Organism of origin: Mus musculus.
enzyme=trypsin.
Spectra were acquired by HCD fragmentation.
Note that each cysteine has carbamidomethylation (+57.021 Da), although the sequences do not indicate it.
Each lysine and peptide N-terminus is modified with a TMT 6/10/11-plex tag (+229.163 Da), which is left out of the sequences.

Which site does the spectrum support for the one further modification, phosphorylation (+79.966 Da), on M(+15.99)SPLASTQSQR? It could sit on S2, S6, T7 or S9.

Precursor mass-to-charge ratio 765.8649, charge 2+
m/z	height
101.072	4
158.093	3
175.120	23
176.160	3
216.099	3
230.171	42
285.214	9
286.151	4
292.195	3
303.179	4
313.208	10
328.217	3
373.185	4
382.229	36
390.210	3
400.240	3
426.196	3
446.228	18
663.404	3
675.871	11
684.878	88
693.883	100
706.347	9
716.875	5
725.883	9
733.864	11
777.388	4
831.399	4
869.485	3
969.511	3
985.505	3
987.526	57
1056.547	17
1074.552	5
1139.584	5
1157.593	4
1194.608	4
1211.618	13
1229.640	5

The modified site is S2, giving M(+15.99)S(+79.97)PLASTQSQR. When tested against y(6) at 706.347, y(7) at 777.388 and y(9) at 987.526, the placement at S2 holds and the placement at S6 does not. For y(6) at 706.347, y(7) at 777.388 and y(9) at 987.526, S2 gives a match and placement on T7 gives none. A modification at S2 accounts for y(6) at 706.347, y(7) at 777.388 and y(9) at 987.526, whereas one at S9 does not.

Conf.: 99%
Fragment matches:
* 101.072 = imm. Q
* 158.093 = y(1)-NH3
* 175.120 = y(1)
* 230.171 = whole tag
* 286.151 = y(2)-NH3
* 303.179 = y(2)
* 373.185 = y(3)-NH3
* 390.210 = y(3)
* 446.228 = b(2)-H3PO4
* 706.347 = y(6)
* 716.875 = p-H3PO4 2+
* 733.864 = p-CH4SO 2+
* 777.388 = y(7)
* 969.511 = y(9)-H2O
* 987.526 = y(9)
* 1056.547 = y(10)-H3PO4